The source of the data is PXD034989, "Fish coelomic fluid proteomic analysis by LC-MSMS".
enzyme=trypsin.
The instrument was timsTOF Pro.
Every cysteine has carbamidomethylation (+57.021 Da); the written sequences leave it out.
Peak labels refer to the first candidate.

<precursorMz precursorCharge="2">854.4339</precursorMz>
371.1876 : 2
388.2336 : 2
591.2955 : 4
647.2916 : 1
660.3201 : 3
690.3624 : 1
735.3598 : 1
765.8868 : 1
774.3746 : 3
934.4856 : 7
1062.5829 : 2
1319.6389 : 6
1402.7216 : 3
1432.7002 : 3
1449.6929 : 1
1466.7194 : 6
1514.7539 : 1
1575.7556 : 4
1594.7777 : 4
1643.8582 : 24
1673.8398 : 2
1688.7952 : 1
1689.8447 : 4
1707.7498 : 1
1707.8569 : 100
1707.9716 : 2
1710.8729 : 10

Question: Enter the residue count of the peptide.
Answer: The peptide is 14 residues long.

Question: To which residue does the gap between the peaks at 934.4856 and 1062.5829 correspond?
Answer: Delta = 128.0973; match: lysine (K) (residue mass 128.0950).

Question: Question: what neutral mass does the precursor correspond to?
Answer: Evaluating 2 × (m/z − 1.00728) gives 1706.853 Da.

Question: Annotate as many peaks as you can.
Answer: {"371.1876": "b3", "591.2955": "y5", "660.3201": "b11^2", "690.3624": "y6", "774.3746": "b6", "934.4856": "y8", "1062.5829": "y9", "1319.6389": "b11", "1402.7216": "y12-CH4SO", "1432.7002": "b12", "1449.6929": "y12-NH3", "1466.7194": "y12", "1594.7777": "y13", "1707.8569": "p"}

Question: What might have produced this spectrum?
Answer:
- IQEQM[Oxidation]KPFVSDIEK (confident)

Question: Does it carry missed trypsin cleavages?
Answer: Zero missed sites.

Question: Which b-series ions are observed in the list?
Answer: b3, b6, b11 and b12.

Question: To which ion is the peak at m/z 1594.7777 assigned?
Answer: mz=1594.7777; ion=y13; description=the last 13 residues (QEQMKPFVSDIEK), charge 1+